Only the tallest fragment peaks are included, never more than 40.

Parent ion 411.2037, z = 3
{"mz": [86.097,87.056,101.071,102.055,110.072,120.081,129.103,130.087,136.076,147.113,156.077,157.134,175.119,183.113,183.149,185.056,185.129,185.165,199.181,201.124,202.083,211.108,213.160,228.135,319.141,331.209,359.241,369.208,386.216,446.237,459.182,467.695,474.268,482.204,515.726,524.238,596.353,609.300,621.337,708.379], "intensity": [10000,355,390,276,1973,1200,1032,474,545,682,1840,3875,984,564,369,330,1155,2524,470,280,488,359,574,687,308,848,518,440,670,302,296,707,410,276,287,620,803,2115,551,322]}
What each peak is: [(156.077, "y1 +H"), (319.141, "y2 +Y"), (482.204, "y3 +Y"), (467.695, "y7^2"), (524.238, "y8^2 +L"), (185.129, "b2 +AL"), (459.182, "y7-NH3^2"), (515.726, "y8-NH3^2"), (157.134, "a2"), (202.083, "internal NS"), (228.135, "internal LN"), (86.097, "imm(L/I)"), (87.056, "imm(N)"), (110.072, "imm(H)"), (136.076, "imm(Y)")]
What it could be:
  ALLNNSHYYH | 98%
Chemical formula: C56H78N16O16; Monoisotopic mass: 1230.5782 Da; Bond coverage: 5 of 9; Specificity: one end was not made by the enzyme

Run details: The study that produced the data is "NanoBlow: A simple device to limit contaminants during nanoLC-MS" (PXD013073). The sample material stems from Mus musculus. Whole mouse brain lysed in SDC, reduced/alkylated, trypsin digested, HLB-SPE cleanup; Easy-nLC 1000 with 7 cm C18-AQ column, 12 or 120 min gradients, Q Exactive positive mode, top-15 DDA HCD. Conditions of this sample: material: brain tryptic digest; dose: 100 ng peptide injected. Protease for the digest: trypsin. Fragment spectra were generated by HCD and measured on Q Exactive.